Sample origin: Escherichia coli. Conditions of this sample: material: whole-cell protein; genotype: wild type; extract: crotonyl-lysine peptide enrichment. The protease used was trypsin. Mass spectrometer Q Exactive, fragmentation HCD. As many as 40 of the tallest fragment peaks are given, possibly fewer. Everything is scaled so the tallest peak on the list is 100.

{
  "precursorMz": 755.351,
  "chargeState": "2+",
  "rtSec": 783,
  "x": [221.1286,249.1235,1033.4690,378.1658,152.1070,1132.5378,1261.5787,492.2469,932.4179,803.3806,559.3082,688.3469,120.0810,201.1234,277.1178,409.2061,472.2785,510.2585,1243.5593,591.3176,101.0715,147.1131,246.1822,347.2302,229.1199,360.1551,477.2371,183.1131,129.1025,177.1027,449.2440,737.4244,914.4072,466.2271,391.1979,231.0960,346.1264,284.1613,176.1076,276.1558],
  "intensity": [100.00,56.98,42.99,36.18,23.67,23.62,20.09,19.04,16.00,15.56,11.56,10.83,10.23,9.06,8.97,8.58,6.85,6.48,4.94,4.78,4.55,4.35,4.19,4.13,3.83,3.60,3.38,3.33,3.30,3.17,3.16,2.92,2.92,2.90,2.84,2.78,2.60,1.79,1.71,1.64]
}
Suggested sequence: TFEVTEDESK[Crotonyl]EK, 0.99
Chemical formula: C65H100N14O27 | Calculated mass: 1508.6882 Da | Share of listed intensity explained: 82% | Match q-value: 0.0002 | Measured neutral mass: 1508.687 Da | Order not shown by the fragments: T1-F2
Ion assignments: 120.08 [F immonium] | 129.10 [y1-H2O] | 147.11 [y1] | 183.11 [internal-VT-H2O] | 201.12 [internal-VT] | 221.13 [a2] | 229.12 [internal-EV] | 231.10 [internal-TE] | 249.12 [b2] | 276.16 [y2] | 277.12 [internal-FE] | 284.16 [internal-SK[Crotonyl]] | 346.13 [internal-TED] | 360.16 [b3-H2O] | 378.17 [b3] | 472.28 [y3] | 477.24 [b4] | 559.31 [y4] | 688.35 [y5] | 803.38 [y6] | 914.41 [y7-H2O] | 932.42 [y7] | 1033.47 [y8] | 1132.54 [y9] | 1243.56 [y10-H2O] | 1261.58 [y10]